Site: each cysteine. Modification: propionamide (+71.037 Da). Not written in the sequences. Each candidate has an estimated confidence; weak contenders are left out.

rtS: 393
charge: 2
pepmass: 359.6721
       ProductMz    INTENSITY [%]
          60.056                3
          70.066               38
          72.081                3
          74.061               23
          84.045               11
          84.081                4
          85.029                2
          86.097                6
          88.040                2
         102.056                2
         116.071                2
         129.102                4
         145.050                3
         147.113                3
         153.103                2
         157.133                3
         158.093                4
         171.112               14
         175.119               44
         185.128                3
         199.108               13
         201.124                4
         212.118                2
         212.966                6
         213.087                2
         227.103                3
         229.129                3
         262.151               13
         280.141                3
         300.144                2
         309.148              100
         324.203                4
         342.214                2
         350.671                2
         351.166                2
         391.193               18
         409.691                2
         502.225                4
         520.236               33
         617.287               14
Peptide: TPSNDGK - 65%; alternatively other - 35%
Observed mass: 717.330 Da
Peak labels: imm(P) 70.066 | a1 74.061 | imm(K-NH3) 84.081 | imm(D) 88.040 | y1-H2O 129.102 | y1 147.113 | a2 171.112 | b2 199.108 | y6-H2O²⁺ 300.144 | y6²⁺ 309.148 | p-H2O²⁺ 350.671 | y5-H2O 502.225 | y5 520.236 | y6 617.287

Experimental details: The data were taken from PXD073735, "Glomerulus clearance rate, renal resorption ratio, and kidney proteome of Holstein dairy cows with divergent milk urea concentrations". Taxonomy: Bos taurus. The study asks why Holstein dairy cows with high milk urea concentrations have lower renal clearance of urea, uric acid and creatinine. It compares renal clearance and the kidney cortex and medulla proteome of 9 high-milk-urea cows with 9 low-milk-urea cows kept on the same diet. The proteins were cleaved with trypsin. The instrument in this experiment was Q Exactive HF.